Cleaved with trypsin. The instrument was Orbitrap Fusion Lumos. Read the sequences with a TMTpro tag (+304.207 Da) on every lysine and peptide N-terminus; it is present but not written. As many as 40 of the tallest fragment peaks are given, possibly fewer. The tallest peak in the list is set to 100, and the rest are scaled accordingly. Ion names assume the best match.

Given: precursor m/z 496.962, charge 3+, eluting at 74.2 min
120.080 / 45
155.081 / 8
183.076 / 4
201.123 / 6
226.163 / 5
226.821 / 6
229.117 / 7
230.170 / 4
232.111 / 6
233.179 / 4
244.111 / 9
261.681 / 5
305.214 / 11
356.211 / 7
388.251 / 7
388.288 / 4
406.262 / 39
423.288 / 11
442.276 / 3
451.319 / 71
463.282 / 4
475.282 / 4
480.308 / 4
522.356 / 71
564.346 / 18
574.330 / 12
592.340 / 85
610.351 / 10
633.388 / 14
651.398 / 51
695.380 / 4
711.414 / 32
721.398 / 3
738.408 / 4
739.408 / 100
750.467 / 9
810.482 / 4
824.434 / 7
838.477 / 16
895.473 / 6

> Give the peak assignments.
739.408 [b3], 592.340 [b2], 451.319 [y1], 522.356 [y2], 651.398 [y3], 120.080 [imm F], 406.262 [b1], 711.414 [a3], 564.346 [a2], 838.477 [b4], 633.388 [y3-H2O], 574.330 [b2-H2O], 305.214 [whole tag], 750.467 [y4], 229.117 [int VE], 201.123 [int VE-CO], 261.681 [y2++], 226.163 [y1++], 810.482 [a4], 721.398 [b3-H2O]

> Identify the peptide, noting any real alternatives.
TWFVEAK
Chance of being right: 99%

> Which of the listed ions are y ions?
y1, y2, y3 and y4.

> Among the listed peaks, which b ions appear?
b1, b2, b3 and b4.